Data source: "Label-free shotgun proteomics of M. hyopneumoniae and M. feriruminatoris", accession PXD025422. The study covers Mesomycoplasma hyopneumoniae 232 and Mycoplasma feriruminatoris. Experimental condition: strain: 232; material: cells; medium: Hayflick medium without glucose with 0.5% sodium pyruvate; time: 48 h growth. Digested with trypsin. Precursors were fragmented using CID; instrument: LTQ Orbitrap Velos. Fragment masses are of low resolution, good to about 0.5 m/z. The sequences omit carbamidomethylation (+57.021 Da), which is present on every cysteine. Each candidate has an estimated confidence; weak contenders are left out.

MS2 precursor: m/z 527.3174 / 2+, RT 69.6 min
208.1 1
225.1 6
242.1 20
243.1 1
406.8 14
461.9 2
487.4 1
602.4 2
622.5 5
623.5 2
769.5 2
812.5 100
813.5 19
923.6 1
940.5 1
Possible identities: {"IQPLDLNIK": "high, 99%"}
Share of listed intensity explained: 93% | Bond coverage: 3 of 8 | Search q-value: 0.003 | From protein: P146 adhesin like-protein, p97 paralog (p146, Q5ZZM3) | Precursor neutral mass: 1052.620 Da | Stretches of unproven order: I1-Q2, P3-L4, L6-K9
Peak identities:
487.4: y4
602.4: y5
812.5: y7
406.8: y7^2
242.1: b2
923.6: y8-NH3
461.9: y8-H2O^2
225.1: b2-NH3
813.5: y7 M+1